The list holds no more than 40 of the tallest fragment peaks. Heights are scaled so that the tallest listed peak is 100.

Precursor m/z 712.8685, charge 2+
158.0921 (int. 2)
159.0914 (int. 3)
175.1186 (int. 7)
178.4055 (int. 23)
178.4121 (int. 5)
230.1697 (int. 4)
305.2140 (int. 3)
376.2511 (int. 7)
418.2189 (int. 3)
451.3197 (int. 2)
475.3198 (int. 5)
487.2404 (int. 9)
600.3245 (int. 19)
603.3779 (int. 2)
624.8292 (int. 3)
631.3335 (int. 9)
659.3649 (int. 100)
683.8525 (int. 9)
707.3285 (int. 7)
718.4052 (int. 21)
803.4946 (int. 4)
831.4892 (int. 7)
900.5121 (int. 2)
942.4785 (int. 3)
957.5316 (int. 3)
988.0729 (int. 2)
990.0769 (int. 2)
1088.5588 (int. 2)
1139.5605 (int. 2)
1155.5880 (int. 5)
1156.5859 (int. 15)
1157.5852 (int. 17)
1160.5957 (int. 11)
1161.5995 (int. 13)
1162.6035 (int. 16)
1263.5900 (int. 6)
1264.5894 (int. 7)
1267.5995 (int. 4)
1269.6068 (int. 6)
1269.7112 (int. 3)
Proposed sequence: [+304.2071]-AVQDLC[+57.0215]GW[+15.9949]R (prob. 70%); something else (prob. 30%)
Marked peaks:
158.0921 (int. 2) = y1-NH3
159.0914 (int. 3) = W immonium
175.1186 (int. 7) = y1
178.4055 (int. 23) = none
178.4121 (int. 5) = none
230.1697 (int. 4) = none
305.2140 (int. 3) = cleaved tag
376.2511 (int. 7) = b1
418.2189 (int. 3) = none
451.3197 (int. 2) = none
475.3198 (int. 5) = b2
487.2404 (int. 9) = none
600.3245 (int. 19) = none
603.3779 (int. 2) = b3
624.8292 (int. 3) = none
631.3335 (int. 9) = none
659.3649 (int. 100) = none
683.8525 (int. 9) = none
707.3285 (int. 7) = y5
718.4052 (int. 21) = b4
803.4946 (int. 4) = a5
831.4892 (int. 7) = b5
900.5121 (int. 2) = none
942.4785 (int. 3) = none
957.5316 (int. 3) = none
988.0729 (int. 2) = none
990.0769 (int. 2) = none
1088.5588 (int. 2) = none
1139.5605 (int. 2) = none
1155.5880 (int. 5) = none
1156.5859 (int. 15) = none
1157.5852 (int. 17) = none
1160.5957 (int. 11) = none
1161.5995 (int. 13) = none
1162.6035 (int. 16) = none
1263.5900 (int. 6) = none
1264.5894 (int. 7) = none
1267.5995 (int. 4) = none
1269.6068 (int. 6) = none
1269.7112 (int. 3) = none

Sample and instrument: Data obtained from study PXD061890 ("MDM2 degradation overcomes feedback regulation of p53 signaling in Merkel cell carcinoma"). Material from Homo sapiens was analysed. The proteins had been digested by trypsin. Recorded with HCD fragmentation (instrument: Orbitrap Fusion Lumos).